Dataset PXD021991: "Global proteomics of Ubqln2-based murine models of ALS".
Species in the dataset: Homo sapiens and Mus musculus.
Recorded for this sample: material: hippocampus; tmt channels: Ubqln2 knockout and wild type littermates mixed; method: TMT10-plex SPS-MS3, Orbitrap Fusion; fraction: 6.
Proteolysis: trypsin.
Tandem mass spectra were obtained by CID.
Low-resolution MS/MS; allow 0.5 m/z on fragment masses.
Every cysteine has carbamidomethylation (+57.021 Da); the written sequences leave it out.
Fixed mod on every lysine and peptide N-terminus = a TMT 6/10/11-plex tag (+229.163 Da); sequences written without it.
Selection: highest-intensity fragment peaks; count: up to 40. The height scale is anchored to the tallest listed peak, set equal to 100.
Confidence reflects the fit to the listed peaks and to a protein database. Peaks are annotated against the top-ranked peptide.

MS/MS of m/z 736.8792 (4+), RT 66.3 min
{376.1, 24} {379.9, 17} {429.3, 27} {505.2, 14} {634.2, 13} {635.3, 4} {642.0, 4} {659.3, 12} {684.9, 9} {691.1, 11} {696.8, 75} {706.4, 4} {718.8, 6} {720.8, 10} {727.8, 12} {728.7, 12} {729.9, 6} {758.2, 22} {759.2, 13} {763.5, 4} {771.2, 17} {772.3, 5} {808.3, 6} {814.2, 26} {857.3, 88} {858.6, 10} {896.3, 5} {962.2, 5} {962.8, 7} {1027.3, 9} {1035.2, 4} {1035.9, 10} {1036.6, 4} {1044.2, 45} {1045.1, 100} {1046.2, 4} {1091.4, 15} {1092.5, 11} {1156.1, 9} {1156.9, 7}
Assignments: y1 at 376.1; y2 at 505.2; y3 at 634.2; y13(2+) at 896.3; y16(2+) at 1044.2; y16(3+) at 696.8; b4 at 659.3; b5 at 758.2; b6 at 857.3; b6(2+) at 429.3; b16(2+) at 962.8; b17(2+) at 1027.3; b18(2+) at 1091.4; b19(2+) at 1156.1; y16-H2O(2+) at 1035.2; y3 iso1 at 635.3; b5 iso1 at 759.2
Candidate peptides:
#1 TVTQVVPAEGQENGQREEEEEK, 90%
Formula: C117[13C]8H204N32[15N]2O47
Calculated mass: 2943.4827 Da
Precursor mass error: +1.7 ppm
Matched intensity: 56%
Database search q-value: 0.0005
Protein: Apoptotic chromatin condensation inducer in the nucleus (Acin1, Q9JIX8)
Protein positions: 920-941
Protein's organism: Mus musculus
Order not fixed by the main ion series: T1-Q4, P7-E9, G10-R16